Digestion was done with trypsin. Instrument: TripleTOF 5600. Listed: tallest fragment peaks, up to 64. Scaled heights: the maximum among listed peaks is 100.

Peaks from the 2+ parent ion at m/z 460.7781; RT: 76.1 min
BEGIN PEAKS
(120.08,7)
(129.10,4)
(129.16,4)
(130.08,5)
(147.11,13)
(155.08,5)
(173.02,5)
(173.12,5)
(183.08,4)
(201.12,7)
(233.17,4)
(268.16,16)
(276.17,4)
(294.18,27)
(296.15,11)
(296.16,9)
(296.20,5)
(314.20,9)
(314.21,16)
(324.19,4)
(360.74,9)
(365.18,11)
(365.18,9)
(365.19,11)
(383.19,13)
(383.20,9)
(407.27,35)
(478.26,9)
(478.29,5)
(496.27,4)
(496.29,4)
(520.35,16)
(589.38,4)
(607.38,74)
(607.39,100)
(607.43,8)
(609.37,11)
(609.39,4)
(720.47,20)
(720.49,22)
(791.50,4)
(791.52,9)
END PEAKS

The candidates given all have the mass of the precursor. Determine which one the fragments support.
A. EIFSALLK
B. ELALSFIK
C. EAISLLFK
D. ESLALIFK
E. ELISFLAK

Final answer: C, EAISLLFK.

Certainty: 0.99
Annotated peaks:
- y1-NH3+, 130.08
- b2-H2O+, 183.08
- y2-H2O+, 276.17
- y2+, 294.18
- b3-H2O+, 296.16
- ISL-H2O internal, 296.20
- ISL internal, 314.21
- y6++, 360.74
- b4-H2O+, 383.19
- y3+, 407.27
- b5-H2O+, 496.27
- y4+, 520.35
- y5-H2O+, 589.38
- y5+, 607.38
- b6-H2O+, 609.37
- y6+, 720.47
- y7+, 791.50